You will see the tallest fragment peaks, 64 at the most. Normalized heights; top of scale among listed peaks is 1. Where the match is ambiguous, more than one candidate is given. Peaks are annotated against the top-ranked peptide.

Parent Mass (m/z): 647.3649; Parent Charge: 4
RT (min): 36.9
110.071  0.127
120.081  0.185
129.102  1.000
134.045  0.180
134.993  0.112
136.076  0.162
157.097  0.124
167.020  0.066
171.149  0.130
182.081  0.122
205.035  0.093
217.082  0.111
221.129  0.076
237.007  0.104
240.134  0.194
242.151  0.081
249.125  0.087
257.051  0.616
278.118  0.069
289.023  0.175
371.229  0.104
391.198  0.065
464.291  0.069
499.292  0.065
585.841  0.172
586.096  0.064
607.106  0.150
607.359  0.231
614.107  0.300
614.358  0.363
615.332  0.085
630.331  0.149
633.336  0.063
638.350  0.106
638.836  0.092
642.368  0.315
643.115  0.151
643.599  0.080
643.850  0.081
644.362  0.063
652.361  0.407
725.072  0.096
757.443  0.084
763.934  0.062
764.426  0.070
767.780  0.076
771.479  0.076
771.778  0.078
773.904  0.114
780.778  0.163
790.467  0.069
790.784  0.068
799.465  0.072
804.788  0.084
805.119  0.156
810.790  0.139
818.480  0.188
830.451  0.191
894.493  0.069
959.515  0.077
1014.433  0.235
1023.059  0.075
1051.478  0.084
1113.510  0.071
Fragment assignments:
ion	m/z
y1	134.045
y11++	652.361
y13++	773.904
y14++	830.451
y15++	894.493
y18++	1023.059
y19+++	725.072
y20+++	767.780
y21+++	810.790
b2	157.097
b8	799.465
b9++	464.291
b12++	642.368
b21+++	780.778
b22+++	818.480
y11-NH3++	643.850
a2	129.102
precursor-NH3++++	643.115
Putative peptide: GVEKKSVAKLQDERTVRKICALD [0.90]
PTMs: none; Elemental formula: C110H196N34O35S; Calculated monoisotopic mass: 2585.4323 Da; Error: -0.7 ppm; Matched intensity: 37%; Bond coverage: 10 of 22; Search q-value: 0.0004; Neutral mass: 2585.430 Da; Residues whose order the peaks leave open: G1-V2, S6-A8, Q11-D12, E13-A21

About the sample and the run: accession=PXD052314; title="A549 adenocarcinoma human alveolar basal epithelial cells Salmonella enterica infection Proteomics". Organisms in this study: Escherichia coli and Homo sapiens. The study asks whether proteasome-derived peptides act as antimicrobial defense peptides and how proteasome composition changes during bacterial infection. A549 lung epithelial cells were infected with Salmonella enterica for 1 or 4 hours in triplicate and analysed by whole-cell shotgun proteomics, peptidomics of proteasome-derived peptides (MAPP) and proteasome pull-down proteomics. The sample: strain: A549; material: cells. Which protease was used? None; the peptides were measured undigested. Mass spectrometer: Orbitrap Exploris 480. Fragmentation method: HCD.